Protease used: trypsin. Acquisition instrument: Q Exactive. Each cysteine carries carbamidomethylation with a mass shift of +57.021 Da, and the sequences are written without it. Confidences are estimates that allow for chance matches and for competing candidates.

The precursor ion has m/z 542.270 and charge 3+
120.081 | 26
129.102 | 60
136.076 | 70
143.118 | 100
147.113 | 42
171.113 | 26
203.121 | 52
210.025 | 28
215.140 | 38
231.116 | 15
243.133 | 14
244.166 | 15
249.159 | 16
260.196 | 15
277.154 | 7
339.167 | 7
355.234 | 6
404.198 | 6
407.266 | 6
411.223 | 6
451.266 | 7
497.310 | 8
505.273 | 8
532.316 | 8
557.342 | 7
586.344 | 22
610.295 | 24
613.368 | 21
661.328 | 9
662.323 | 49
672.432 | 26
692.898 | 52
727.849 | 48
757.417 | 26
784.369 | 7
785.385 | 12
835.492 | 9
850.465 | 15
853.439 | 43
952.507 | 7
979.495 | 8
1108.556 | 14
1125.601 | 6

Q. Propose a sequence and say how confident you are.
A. GIMSQEEAKEDFLK
Match probability: 99%

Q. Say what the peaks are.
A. imm. F = 120.08, y1-H2O = 129.10, a2 = 143.12, y1 = 147.11, b2 = 171.11, y2 = 260.20, y3 = 407.27, y10-NH3^2 = 610.30, y11^2 = 662.32, y12^2 = 727.85, y7 = 850.47, y9 = 1108.56

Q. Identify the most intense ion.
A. m/z 143.118, ion a2, the first 2 residues (GI), charge 1+, minus CO.

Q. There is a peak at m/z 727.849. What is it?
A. mz=727.849; ion=y12^2; description=the last 12 residues (MSQEEAKEDFLK), charge 2+